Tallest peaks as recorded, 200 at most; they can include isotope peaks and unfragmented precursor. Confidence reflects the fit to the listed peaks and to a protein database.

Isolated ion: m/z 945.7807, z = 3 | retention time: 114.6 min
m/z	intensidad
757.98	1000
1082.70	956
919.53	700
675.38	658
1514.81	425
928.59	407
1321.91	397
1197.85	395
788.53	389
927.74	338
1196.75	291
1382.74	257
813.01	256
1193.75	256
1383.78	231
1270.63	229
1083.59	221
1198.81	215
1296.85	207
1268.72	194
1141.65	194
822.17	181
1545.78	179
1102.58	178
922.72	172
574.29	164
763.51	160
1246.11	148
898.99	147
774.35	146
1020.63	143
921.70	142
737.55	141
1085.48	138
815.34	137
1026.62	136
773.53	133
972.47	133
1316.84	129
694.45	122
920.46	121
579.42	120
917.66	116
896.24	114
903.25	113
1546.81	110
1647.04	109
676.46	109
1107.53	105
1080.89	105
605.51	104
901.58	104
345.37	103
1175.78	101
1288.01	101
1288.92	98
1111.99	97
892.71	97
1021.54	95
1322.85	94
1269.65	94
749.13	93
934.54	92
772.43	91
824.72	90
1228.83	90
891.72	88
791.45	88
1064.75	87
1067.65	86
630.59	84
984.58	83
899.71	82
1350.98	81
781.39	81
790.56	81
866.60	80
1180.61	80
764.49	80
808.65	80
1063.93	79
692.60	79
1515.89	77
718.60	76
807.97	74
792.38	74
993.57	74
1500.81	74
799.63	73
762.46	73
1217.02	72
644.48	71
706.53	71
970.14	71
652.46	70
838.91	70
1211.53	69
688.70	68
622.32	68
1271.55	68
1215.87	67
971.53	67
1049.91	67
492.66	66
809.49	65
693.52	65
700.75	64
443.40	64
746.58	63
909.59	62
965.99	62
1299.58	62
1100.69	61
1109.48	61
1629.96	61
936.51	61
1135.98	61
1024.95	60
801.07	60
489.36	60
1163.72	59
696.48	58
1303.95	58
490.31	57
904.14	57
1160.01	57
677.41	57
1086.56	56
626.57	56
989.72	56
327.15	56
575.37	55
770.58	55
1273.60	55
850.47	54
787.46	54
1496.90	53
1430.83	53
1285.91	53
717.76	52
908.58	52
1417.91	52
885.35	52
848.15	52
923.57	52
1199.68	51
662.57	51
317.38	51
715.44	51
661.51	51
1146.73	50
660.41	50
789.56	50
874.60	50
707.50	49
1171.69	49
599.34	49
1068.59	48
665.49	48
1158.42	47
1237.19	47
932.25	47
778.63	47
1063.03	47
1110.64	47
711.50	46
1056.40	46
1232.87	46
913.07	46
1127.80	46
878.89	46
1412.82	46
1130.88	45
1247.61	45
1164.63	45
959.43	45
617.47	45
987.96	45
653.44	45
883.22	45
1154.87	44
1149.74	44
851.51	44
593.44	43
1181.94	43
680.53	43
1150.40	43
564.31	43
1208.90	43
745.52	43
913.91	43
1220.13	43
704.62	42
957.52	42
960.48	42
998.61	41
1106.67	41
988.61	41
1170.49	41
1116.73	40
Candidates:
- SKEIGTFETSIQPFEDC(cam)C(cam)TIFTPK (prob. 0.99)
Calculated monoisotopic mass: 2834.3143 Da
Error: +2.1 ppm
Matched intensity: 21%
Protein match: Probable tRNA sulfurtransferase (thiI, A6QHP9)
Measured neutral mass: 2834.320 Da
Peak identities: y3+ at 345.37; y5+ at 605.51; y6+ at 706.53; y7+ at 866.60; y8+ at 1026.62; y9+ at 1141.65; y10+ at 1270.63; y12+ at 1514.81; y12++ at 757.98; y13++ at 822.17; y16++ at 972.47; b7+ at 763.51; b9+ at 993.57; b11+ at 1193.75; b12+ at 1321.91; b22++ at 1296.85; y12-H2O++ at 749.13; b7-H2O+ at 745.52; b11-H2O+ at 1175.78; y21++ or b21++ at 1246.11; b7+ isotope at 764.49; y10+ isotope at 1271.55; b12+ isotope at 1322.85; y12+ isotope at 1515.89

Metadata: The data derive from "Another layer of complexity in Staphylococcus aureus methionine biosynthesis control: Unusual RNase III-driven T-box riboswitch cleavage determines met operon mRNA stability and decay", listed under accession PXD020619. Origin (species): Staphylococcus aureus subsp. aureus str. Newman. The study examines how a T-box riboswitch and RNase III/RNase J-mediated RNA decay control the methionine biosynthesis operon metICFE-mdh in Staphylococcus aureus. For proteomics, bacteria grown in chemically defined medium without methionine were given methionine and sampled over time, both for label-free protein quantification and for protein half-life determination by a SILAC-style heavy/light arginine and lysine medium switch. Digest: trypsin. Tandem mass spectra were obtained by CID. MS2 resolution: low (0.5 m/z tolerance).